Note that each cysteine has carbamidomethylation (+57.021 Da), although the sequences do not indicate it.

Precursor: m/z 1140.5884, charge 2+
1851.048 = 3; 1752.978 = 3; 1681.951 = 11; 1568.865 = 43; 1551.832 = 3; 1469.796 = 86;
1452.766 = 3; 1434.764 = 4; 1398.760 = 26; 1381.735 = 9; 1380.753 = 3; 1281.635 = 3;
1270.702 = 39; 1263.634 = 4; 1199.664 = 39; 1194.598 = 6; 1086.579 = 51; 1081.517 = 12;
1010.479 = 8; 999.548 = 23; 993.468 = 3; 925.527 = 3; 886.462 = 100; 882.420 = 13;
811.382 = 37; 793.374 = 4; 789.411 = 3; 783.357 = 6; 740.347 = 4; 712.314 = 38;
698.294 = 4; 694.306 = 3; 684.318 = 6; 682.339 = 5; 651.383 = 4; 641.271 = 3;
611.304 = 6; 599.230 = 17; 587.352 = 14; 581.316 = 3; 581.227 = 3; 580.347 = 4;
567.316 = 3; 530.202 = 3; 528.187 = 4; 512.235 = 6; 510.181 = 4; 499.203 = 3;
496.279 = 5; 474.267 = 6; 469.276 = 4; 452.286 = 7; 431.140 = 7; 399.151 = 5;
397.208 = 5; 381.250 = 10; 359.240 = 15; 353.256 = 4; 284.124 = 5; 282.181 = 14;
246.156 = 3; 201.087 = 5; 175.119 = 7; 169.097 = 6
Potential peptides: {"AEDDPALVAQALSLPSDIDLAR": "99%"}
Molecular formula: C98H162N26O36 | Precursor mass error: -1.0 ppm | Share of listed intensity explained: 90% | Cleavages seen: 18 of 21 | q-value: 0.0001 | Measured neutral mass: 2279.162 Da | Order not shown by the fragments: A1-E2, S16-D17
Annotated peaks: y8 at 886.46 | y14 at 1469.80 | y10 at 1086.58 | y15 at 1568.87 | y11 at 1199.66 | y12 at 1270.70 | b7 at 712.31 | b8 at 811.38 | y13 at 1398.76 | y9 at 999.55 | b6 at 599.23 | y3 at 359.24 | int. PAL at 282.18 | y5 at 587.35 | b9 at 882.42 | b11 at 1081.52 | y16 at 1681.95 | int. PALV at 381.25 | y13-NH3 at 1381.74 | b10 at 1010.48 | int. PALVA at 452.29 | y1 at 175.12 | b4 at 431.14 | y4 at 474.27 | int. PA at 169.10 | a7 at 684.32 | b12 at 1194.60 | int. DPAL at 397.21 | int. DPA at 284.12 | int. DDPA at 399.15 | b2 at 201.09 | b5-H2O at 510.18 | int. PALVAQ at 580.35 | b8-H2O at 793.37 | y2 at 246.16 | b7-H2O at 694.31 | y14-NH3 at 1452.77 | y13-H2O at 1380.75 | y15-NH3 at 1551.83 | y7 at 789.41 | y17 at 1752.98 | b13 at 1281.64 | y18++ at 925.53

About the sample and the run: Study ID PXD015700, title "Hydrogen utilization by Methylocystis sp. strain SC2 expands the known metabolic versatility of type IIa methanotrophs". The sample was obtained from Methylocystis hydrogenophila. Sample conditions: strain: SC2; material: cells. The protease used was trypsin. Instrument = Q Exactive.